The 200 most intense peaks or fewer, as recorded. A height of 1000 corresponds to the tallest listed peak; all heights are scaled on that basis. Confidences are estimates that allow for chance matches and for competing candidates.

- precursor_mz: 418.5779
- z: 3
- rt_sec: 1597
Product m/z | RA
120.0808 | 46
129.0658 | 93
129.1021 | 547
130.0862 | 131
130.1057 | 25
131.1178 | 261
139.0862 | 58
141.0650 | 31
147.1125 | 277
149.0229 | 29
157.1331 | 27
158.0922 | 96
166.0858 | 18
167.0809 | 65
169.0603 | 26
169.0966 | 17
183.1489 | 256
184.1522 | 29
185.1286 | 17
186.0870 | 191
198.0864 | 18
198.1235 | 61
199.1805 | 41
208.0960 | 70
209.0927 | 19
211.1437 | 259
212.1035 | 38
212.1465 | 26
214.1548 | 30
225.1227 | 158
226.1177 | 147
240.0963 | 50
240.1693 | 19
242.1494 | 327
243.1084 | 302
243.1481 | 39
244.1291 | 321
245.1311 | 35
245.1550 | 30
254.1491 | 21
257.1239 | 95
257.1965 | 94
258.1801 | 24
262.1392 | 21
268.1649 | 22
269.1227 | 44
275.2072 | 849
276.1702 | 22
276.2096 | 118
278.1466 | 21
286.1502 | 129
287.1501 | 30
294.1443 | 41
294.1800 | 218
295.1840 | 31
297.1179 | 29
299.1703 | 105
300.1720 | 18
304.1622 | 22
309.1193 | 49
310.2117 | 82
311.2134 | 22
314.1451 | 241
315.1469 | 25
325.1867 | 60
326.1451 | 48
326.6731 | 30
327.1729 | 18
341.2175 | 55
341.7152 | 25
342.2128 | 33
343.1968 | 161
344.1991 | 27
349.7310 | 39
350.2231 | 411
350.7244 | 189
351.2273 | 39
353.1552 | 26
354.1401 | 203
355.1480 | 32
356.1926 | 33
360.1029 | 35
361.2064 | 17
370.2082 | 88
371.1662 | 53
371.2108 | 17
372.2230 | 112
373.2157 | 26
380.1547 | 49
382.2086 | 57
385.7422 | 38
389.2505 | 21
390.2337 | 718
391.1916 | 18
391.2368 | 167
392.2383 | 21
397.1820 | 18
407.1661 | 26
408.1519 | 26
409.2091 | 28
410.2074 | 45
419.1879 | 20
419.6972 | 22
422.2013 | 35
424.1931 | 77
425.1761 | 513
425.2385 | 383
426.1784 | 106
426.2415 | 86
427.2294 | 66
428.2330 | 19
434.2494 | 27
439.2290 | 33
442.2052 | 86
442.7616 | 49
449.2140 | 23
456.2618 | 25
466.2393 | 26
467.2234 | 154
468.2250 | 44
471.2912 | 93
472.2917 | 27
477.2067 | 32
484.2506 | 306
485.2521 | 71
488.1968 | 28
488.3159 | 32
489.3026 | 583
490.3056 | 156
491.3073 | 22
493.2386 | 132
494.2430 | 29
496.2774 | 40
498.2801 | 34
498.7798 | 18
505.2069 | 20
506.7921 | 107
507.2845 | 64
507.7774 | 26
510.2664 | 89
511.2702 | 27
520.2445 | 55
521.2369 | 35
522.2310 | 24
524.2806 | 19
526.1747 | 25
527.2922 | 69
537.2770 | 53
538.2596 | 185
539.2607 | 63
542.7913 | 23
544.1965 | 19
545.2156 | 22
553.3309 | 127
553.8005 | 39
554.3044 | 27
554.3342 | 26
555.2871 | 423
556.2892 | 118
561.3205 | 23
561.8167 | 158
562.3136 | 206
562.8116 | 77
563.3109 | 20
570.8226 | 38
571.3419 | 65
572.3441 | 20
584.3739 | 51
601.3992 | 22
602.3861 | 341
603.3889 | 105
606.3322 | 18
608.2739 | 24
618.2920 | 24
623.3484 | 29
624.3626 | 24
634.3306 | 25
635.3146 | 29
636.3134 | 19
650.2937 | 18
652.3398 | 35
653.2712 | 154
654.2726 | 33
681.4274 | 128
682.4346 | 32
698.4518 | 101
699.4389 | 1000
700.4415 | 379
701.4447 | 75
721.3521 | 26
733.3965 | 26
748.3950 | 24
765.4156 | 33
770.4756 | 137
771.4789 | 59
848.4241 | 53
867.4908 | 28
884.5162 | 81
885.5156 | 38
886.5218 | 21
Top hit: IQGANAPLVN(+0.98)KK
Confidence in the match: 99%
Other contenders: nothing close
Modified residues: deamidation on N10 | Elemental formula: C55H96N16O17 | Calculated mass: 1252.7139 Da | Precursor mass error: -1.6 ppm | Backbone bonds with an ion: 11 of 11 | From protein: Thioredoxin domain-containing protein 3 (NME8, Q8N427) | Protein's organism: Homo sapiens | Observed mass: 1252.712 Da | Stretches of unproven order: none
Assignments: y6 at 699.4389, y2 at 275.2072, y3 at 390.2337, y4 at 489.3026, y1-H2O at 129.1021, b6 at 555.2871, y6++ at 350.2231, internal-PLVN(+0.98) at 425.2385, y6 M+1 at 700.4415, y5 at 602.3861, b2 at 242.1494, internal-N(+0.98)K at 244.1291, b5 at 484.2506, internal-GAN at 243.1084, y1 at 147.1125, internal-PL at 211.1437, internal-PL-CO at 183.1489, internal-GANA at 314.1451, y11-NH3++ at 562.3136, internal-QG at 186.0870, y6++ M+1 at 350.7244, b6-NH3 at 538.2596, y3 M+1 at 391.2368, internal-VN(+0.98)K at 343.1968, b2-NH3 at 225.1227, y4 M+1 at 490.3056, b5-NH3 at 467.2234, y7 at 770.4756, y1-NH3 at 130.0862, internal-PLVN(+0.98)K at 553.3309, b6 M+1 at 556.2892, y2 M+1 at 276.2096, y3-H2O at 372.2230, y10++ at 506.7921, b3 at 299.1703, y5 M+1 at 603.3889, internal-QG-CO at 158.0922, internal-QGA at 257.1239, y2-H2O at 257.1965, y4-H2O at 471.2912, internal-GA at 129.0658, b4 at 370.2082, internal-PLVN(+0.98) M+1 at 426.2415, internal-PLV at 310.2117, y8 at 884.5162, y11-NH3++ M+1 at 562.8116, y6 M+2 at 701.4447, b5 M+1 at 485.2521, a6 at 527.2922, b6-NH3 M+1 at 539.2607, y7 M+1 at 771.4789, internal-QGAN at 371.1662, b6-H2O at 537.2770, y8++ at 442.7616, b5-NH3 M+1 at 468.2250, y6++ M+2 at 351.2273, y11++ at 570.8226, y8 M+1 at 885.5156, y7++ at 385.7422, b7 at 652.3398, internal-N(+0.98)K M+1 at 245.1311, y10-NH3++ at 498.2801, a4 at 342.2128, y4++ at 245.1550, a2 at 214.1548, b7-NH3 at 635.3146, internal-PL-CO M+1 at 184.1522, y8-NH3 at 867.4908, y8-NH3++ at 434.2494, internal-VN(+0.98)K M+1 at 344.1991, y4-H2O M+1 at 472.2917, internal-PLVN(+0.98)K M+1 at 554.3342, b5-H2O at 466.2393, internal-PL M+1 at 212.1465, internal-GANA M+1 at 315.1469, b7-H2O at 634.3306, y1-H2O M+1 at 130.1057, b8-NH3 at 748.3950, y2-NH3 at 258.1801, internal-PLV M+1 at 311.2134, y4 M+2 at 491.3073, y8 M+2 at 886.5218, y3 M+2 at 392.2383, y11-NH3++ M+2 at 563.3109, b7-NH3 M+1 at 636.3134, y10-NH3++ M+1 at 498.7798, b3 M+1 at 300.1720, internal-AP at 169.0966, b4 M+1 at 371.2108

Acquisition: Biological source: Homo sapiens. The protein sample was treated with trypsin for digestion. How were the ions fragmented? By HCD.